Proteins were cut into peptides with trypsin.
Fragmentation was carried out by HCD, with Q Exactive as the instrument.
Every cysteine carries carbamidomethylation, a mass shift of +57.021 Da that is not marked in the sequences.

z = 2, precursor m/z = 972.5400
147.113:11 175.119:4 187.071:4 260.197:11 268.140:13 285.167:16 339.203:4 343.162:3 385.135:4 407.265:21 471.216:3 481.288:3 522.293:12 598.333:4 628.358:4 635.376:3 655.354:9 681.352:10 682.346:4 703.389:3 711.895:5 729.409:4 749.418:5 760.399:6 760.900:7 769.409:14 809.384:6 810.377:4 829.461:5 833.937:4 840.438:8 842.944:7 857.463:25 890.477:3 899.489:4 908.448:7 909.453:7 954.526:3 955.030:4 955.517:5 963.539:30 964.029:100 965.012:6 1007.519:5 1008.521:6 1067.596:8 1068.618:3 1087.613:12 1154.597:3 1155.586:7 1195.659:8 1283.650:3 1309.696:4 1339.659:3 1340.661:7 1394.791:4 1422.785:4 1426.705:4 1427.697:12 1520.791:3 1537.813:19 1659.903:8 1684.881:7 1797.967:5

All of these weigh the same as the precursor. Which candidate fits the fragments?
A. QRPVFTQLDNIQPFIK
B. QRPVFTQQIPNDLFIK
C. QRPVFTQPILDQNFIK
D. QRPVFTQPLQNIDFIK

D, peptide QRPVFTQPLQNIDFIK.

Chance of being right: 99%
Assignments:
precursor-NH3^2: 964.029
precursor-H2O^2: 963.539
b7: 857.463
y3: 407.265
b13: 1537.813
b2: 285.167
b13^2: 769.409
b2-NH3: 268.140
y9: 1087.613
y4: 522.293
y1: 147.113
y2: 260.197
internal PLQNID: 681.352
b11^2: 655.354
b9: 1067.596
b10: 1195.659
y14: 1659.903
b7-NH3: 840.438
b14^2: 842.944
b14: 1684.881
b13-NH3^2: 760.900
b13-H2O^2: 760.399
y6: 749.418
b12^2: 711.895
b15: 1797.967
internal QPL: 339.203
b12: 1422.785
b15^2: 899.489
b11: 1309.696
b5: 628.358
b10^2: 598.333
b14-H2O^2: 833.937
a12: 1394.791
b6: 729.409
b12-NH3^2: 703.389
y5: 635.376
b13-NH3: 1520.791
b4: 481.288
internal NID: 343.162
b15-H2O^2: 890.477